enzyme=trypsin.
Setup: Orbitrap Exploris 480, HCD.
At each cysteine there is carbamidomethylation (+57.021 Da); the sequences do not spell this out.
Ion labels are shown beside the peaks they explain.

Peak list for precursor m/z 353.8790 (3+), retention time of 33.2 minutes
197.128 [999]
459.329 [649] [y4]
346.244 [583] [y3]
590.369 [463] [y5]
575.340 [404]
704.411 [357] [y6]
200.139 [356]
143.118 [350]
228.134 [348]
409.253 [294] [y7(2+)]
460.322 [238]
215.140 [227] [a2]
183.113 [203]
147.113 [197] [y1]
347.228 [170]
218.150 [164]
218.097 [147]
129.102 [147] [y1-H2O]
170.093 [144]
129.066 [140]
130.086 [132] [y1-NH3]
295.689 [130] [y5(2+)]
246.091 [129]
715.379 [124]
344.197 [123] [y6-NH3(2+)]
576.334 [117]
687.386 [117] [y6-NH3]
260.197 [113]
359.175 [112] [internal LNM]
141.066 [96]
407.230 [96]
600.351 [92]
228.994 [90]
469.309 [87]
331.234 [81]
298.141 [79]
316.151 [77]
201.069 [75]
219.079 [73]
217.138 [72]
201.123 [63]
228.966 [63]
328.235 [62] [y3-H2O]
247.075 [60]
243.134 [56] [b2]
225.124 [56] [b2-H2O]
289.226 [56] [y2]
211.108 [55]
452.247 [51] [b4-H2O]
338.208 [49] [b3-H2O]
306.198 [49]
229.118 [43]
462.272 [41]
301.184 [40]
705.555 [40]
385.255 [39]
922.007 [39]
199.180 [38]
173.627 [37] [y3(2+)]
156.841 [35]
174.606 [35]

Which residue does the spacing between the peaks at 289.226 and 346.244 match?
The difference is 57.018, which corresponds to glycine (G), residue mass 57.021.

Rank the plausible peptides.
ELLNMIGK(+14.02)K (prob. 0.90)

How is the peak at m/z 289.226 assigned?
The peak at m/z 289.226 is assigned to y2, which represents the last 2 residues (KK), charge 1+.

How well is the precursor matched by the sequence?
Theory gives m/z 353.8792; the error is then -0.6 ppm.

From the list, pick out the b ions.
b2.